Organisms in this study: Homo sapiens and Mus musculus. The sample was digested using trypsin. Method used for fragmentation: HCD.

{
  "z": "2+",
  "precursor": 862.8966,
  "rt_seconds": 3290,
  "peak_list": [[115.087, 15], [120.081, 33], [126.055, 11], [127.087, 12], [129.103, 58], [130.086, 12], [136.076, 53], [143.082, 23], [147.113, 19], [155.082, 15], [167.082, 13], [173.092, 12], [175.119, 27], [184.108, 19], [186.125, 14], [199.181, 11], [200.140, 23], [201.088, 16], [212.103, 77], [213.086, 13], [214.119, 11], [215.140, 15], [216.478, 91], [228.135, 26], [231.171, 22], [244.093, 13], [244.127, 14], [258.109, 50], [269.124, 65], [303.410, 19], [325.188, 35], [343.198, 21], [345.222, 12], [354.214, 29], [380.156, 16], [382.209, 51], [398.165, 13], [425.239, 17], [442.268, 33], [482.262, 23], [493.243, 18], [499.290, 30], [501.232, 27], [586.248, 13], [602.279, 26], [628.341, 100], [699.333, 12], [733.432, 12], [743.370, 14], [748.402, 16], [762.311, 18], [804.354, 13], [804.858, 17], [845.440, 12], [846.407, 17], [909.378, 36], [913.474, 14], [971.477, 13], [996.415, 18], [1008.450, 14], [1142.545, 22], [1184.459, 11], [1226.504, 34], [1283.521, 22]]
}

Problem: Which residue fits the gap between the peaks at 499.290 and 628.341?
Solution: The separation is 129.051, consistent with glutamate (E) at residue mass 129.043.

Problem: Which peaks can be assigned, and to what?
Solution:
- 115.09: a2
- 120.08: F immonium
- 143.08: b2
- 231.17: y2
- 258.11: b3
- 269.12: internal GPN
- 325.19: internal PNL
- 382.21: internal GPNL
- 425.24: y4-NH3
- 442.27: y4
- 482.26: y5-NH3
- 499.29: y5
- 501.23: b5
- 602.28: b6
- 628.34: y6
- 762.31: b7
- 804.35: b15++
- 804.86: b15++ M+1
- 909.38: b8
- 996.42: b9
- 1226.50: b11
- 1283.52: b12

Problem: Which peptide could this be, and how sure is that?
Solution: AADKDTC[+57.0215]FSTEGPNLV
Assignment confidence: very high, 99%
Close rivals: none found